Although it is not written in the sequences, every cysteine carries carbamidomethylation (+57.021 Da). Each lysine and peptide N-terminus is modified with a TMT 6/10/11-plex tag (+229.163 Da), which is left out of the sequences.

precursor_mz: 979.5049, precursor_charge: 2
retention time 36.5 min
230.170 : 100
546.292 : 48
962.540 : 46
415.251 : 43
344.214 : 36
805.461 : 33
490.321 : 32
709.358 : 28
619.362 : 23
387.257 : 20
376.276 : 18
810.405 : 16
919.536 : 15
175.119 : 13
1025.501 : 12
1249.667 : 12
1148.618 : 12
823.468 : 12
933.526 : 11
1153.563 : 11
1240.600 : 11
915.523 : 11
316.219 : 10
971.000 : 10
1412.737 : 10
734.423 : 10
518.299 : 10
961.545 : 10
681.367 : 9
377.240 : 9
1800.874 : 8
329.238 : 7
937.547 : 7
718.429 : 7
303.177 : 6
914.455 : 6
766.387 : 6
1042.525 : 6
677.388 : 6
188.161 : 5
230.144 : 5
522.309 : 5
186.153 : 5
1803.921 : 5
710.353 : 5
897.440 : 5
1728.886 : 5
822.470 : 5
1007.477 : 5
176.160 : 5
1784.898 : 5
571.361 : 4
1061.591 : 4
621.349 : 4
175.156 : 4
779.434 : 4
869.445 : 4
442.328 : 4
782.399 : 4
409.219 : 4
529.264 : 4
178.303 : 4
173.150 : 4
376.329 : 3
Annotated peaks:
376.276	y1
490.321	y2
619.362	y3
718.429	y4
805.461	y5
933.526	y6
1061.591	y7
1148.618	y8
1249.667	y9
1412.737	y10
344.214	b1
415.251	b2
546.292	b3
709.358	b4
810.405	b5
897.440	b6
1025.501	b7
1153.563	b8
1240.600	b9
915.523	y6-H2O
529.264	b3-NH3
1007.477	b7-H2O
316.219	a1
387.257	a2
518.299	a3
681.367	a4
869.445	a6
971.000	parent-NH3^2
230.170	intact tag
Rank 1: NAMYTSQQSVENK, firm
Mods: only the fixed ones | Elemental formula: C77[13C]8H138N20[15N]2O28S | Theoretical neutral mass: 1956.9981 Da | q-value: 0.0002 | Order not shown by the fragments: none

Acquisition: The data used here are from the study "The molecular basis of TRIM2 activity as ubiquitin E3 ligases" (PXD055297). Species listed for the study: Homo sapiens and Mus musculus. Sample conditions: method: TMT isobaric labelling, high pH reversed-phase fractionation, nanoLC-MS/MS DDA; fraction: fraction 10. Digested with trypsin. Fragmentation mode: HCD.